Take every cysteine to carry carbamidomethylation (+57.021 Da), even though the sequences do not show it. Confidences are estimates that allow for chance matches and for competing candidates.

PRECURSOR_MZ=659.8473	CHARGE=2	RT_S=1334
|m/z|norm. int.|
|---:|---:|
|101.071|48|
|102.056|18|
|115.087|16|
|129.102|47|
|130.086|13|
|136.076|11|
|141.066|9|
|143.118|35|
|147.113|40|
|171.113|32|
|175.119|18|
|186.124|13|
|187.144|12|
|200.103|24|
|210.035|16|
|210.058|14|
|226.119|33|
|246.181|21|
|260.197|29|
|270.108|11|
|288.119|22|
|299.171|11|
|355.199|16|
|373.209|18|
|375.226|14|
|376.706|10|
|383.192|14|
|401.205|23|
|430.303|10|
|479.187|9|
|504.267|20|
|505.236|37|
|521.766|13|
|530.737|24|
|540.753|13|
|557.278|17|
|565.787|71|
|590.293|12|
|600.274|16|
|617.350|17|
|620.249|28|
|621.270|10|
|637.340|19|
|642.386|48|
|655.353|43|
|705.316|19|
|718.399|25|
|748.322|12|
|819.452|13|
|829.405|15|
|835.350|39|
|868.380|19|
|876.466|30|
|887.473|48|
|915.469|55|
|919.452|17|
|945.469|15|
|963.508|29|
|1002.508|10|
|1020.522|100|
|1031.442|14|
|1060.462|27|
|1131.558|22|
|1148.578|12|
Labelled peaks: 147.113 is y(1) +K, 246.181 is y(2) +V, 375.226 is y(3) +E, 504.267 is y(4) +E, 617.350 is y(5) +L, 718.399 is y(6) +T, 819.452 is y(7) +T, 876.466 is y(8) +G, 963.508 is y(9) +S, 1020.522 is y(10) +G, 1148.578 is y(11) +Q, 171.113 is b(2) +VA, 299.171 is b(3) +Q, 129.102 is y(1)-H2O, 130.086 is y(1)-NH3, 1002.508 is y(10)-H2O, 1131.558 is y(11)-NH3, 565.787 is y(11)-H2O^2+, 143.118 is a(2), 373.209 is int GTTL, 101.071 is imm(Q), 102.056 is imm(E)
Potential peptides:
1. VAQGSGTTLEEVK - near certain, 99%
Mods: none | Formula: C55H95N15O22 | Explained intensity: 43% | Bonds covered: 11 of 12 | Protein match: signal-recognition-particle GTPase (TGGT1_313100, S7UTJ4)

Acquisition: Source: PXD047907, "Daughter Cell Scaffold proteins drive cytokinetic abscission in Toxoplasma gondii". The origin of the sample is Toxoplasma gondii GT1. Tachyzoite lysates immunoprecipitated with anti-HA (Protein A beads); inputs urea/trypsin digested, IPs digested with iST kit (Trypsin/LysC); nanoLC C18 90 min gradient on Q Exactive HF, DDA top20 HCD. Experimental condition: material: tachyzoites. The enzyme used for digestion was trypsin.